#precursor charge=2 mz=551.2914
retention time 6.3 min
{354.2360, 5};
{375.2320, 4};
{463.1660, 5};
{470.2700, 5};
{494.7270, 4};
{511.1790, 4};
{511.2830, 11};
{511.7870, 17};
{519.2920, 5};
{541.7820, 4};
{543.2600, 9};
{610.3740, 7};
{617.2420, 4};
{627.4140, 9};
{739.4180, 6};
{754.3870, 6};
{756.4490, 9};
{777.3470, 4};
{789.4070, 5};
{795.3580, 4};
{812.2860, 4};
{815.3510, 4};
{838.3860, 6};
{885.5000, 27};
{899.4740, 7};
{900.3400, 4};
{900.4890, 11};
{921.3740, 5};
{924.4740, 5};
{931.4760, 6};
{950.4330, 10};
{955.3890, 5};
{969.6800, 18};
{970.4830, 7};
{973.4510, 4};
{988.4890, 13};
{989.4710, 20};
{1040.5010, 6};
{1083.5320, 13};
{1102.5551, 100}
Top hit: SEEEAAPKKI [near certain]
Mods: none
Bond coverage: 5 of 9
Source protein: SAM domain-containing protein SAMSN-1 (SAMSN1, Q9NSI8)
Residues: 223-232
Protein's organism: Homo sapiens
Stretches of unproven order: S1-E2, P7-K9
Fragment ions:
627.4140 y_6+
756.4490 y_7+
885.5000 y_8+
617.2420 b_6+
970.4830 b_9+
739.4180 y_7-NH3+

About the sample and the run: This sample is of Homo sapiens origin. Sample details: material: pleural effusion cells; clinical group: epithelioid malignant pleural mesothelioma; extract: HLA class I peptides (W6/32 immunoprecipitation). Take into account that no protease digestion was applied to these peptides. Tandem mass spectra were obtained on Bruker Daltonics timsTOF series.